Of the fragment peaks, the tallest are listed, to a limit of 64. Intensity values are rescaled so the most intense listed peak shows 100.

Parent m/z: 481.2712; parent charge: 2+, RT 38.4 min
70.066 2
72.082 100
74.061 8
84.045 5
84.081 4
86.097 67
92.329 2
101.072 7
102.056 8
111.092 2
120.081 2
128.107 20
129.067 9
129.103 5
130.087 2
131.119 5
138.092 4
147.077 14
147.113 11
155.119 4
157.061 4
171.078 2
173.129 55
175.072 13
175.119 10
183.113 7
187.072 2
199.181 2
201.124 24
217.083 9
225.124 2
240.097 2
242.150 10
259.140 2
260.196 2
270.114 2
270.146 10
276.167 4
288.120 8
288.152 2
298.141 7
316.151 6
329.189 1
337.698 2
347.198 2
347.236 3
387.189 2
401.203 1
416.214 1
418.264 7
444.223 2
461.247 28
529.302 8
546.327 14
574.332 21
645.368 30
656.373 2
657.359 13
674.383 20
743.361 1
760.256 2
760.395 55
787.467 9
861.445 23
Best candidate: SSLQQASLK, probability 99%
Elemental formula: C40H72N12O15; Error: +4.0 ppm; Protein's organism: Mus musculus; Precursor neutral mass: 960.528 Da; Residues whose order the peaks leave open: none
Peak labels:
imm Q-NH3	84.045
imm K-NH3	84.081
imm L/I	86.097
imm Q	101.072
y_1-H2O	129.103
y_1-NH3	130.087
a_2	147.077
y_1	147.113
b_2-H2O	157.061
b_2	175.072
y_4-NH3++	201.124
y_2	260.196
b_3-H2O	270.146
b_3	288.152
y_6++	337.698
y_3	347.236
b_4	416.214
y_4	418.264
y_5-NH3	529.302
y_5	546.327
y_6-H2O	656.373
y_6-NH3	657.359
y_6	674.383
y_7	787.467

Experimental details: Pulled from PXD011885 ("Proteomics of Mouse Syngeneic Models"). The sample was prepared from Mus musculus. Sample details: strain: EL4; tumor type: T cell lymphoma; extract: membrane-enriched fraction. Enzyme used for proteolysis: trypsin. Which instrument and fragmentation? Q Exactive and HCD.